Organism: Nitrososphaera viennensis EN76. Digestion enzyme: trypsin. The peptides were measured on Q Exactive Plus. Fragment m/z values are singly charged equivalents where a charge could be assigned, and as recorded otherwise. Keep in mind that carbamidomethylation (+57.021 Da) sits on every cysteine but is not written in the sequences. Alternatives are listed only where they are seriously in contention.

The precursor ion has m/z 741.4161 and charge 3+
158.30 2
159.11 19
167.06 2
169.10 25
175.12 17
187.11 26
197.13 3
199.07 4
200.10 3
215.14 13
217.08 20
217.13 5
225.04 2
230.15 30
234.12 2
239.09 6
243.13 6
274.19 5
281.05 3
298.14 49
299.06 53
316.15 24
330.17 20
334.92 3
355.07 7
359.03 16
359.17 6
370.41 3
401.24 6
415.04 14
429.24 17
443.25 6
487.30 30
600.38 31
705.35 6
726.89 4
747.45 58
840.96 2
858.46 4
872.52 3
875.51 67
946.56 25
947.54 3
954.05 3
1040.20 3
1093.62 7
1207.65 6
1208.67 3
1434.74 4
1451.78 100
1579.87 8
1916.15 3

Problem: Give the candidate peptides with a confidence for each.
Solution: VSEIITKPFNFAQFLNVVR (confidence 99%)

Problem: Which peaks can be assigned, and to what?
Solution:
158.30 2 n/a
159.11 19 a2
167.06 2 n/a
169.10 25 b2-H2O
175.12 17 y1
187.11 26 b2
197.13 3 internal IT-H2O
199.07 4 internal SE-H2O
200.10 3 internal AQ
215.14 13 internal IT
217.08 20 internal SE
217.13 5 n/a
225.04 2 n/a
230.15 30 internal TK
234.12 2 n/a
239.09 6 n/a
243.13 6 internal EI
274.19 5 y2
281.05 3 n/a
298.14 49 b3-H2O
299.06 53 n/a
316.15 24 b3
330.17 20 internal SEI
334.92 3 n/a
355.07 7 n/a
359.03 16 n/a
359.17 6 internal PFN
370.41 3 n/a
401.24 6 a4
415.04 14 n/a
429.24 17 b4
443.25 6 internal SEII
487.30 30 y4
600.38 31 y5
705.35 6 n/a
726.89 4 n/a
747.45 58 y6
840.96 2 y14^2
858.46 4 n/a
872.52 3 n/a
875.51 67 y7
946.56 25 n/a
947.54 3 n/a
954.05 3 y16^2
1040.20 3 n/a
1093.62 7 y9
1207.65 6 y10
1208.67 3 n/a
1434.74 4 y12-NH3
1451.78 100 y12
1579.87 8 y13
1916.15 3 n/a

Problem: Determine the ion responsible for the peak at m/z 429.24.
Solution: The peak at m/z 429.24 comes from b4, that is, the first 4 residues (VSEI), charge 1+.

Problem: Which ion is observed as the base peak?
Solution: It is y12 at m/z 1451.78: the last 12 residues (PFNFAQFLNVVR), charge 1+.

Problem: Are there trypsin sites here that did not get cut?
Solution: Zero missed sites.

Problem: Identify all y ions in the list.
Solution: y1, y2, y4, y5, y6, y7, y9, y10, y12, y13, y14 and y16.